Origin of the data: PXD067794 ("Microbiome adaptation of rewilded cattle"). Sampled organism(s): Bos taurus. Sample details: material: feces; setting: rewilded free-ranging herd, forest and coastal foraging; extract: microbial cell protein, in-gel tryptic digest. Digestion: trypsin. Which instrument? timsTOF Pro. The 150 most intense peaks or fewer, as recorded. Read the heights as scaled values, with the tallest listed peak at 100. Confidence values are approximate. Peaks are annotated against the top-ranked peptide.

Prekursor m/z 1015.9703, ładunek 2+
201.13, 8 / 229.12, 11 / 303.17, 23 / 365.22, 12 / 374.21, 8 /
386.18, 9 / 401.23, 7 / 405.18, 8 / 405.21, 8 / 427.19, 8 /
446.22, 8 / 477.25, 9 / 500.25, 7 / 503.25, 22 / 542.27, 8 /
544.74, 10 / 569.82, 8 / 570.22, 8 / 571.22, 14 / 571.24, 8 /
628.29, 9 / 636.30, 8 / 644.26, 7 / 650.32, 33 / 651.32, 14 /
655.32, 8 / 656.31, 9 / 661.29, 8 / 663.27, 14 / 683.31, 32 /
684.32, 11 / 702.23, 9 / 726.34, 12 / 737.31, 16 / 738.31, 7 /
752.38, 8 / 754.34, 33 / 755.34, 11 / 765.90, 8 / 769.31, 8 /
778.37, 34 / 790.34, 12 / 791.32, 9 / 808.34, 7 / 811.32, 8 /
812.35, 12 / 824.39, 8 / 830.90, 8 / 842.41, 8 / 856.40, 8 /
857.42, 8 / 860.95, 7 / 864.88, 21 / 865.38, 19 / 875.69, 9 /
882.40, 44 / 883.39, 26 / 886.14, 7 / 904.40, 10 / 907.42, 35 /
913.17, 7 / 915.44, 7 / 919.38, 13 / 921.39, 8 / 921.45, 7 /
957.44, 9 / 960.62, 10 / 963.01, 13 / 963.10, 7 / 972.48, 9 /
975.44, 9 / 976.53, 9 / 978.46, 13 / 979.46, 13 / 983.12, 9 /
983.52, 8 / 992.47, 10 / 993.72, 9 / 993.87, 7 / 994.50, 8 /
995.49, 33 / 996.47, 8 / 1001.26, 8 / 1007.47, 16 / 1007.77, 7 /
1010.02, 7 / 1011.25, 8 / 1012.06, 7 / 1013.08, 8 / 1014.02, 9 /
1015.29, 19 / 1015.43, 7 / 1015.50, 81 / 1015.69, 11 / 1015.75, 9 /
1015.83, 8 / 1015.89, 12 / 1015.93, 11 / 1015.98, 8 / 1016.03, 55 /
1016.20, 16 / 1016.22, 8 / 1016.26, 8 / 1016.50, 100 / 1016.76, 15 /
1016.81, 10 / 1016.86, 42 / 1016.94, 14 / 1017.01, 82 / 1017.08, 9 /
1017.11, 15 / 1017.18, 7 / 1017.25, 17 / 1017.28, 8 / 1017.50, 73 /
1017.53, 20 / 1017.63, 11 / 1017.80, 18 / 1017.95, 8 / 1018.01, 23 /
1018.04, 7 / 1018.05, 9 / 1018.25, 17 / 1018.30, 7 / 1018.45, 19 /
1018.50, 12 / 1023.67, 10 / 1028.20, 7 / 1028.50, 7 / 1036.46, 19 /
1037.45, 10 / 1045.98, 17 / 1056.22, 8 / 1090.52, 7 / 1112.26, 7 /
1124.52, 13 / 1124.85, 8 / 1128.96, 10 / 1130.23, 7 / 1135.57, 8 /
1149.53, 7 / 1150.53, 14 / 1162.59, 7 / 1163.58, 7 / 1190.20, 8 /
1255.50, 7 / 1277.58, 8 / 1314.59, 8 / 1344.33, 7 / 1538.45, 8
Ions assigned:
303.17 → y3 +GQV
374.21 → y4 +A
503.25 → y5 +E
650.32 → y6 +F
778.37 → y7 +Q
907.42 → y8 +E
1036.46 → y9 +E
1149.53 → y10 +L
1277.58 → y11 +Q
570.22 → b4
683.31 → b5 +L
754.34 → b6 +A
882.40 → b7 +Q
995.49 → b8 +L
1124.52 → b9 +E
1018.45 → y9-H2O
737.31 → b6-NH3
978.46 → b8-NH3
1007.47 → precursor-NH3++
651.32 → y6 iso1
738.31 → b6-NH3 iso1
755.34 → b6 iso1
979.46 → b8-NH3 iso1
Top hit: YYENLAQLEEQFEAGQV (99%)
Chemical formula: C91H131N21O32; Precursor mass error: -0.4 ppm; Matched intensity: 22%; Cleavages seen: 11 of 16; Neutral mass: 2029.926 Da; Order not fixed by the main ion series: Y1-N4, G15-V17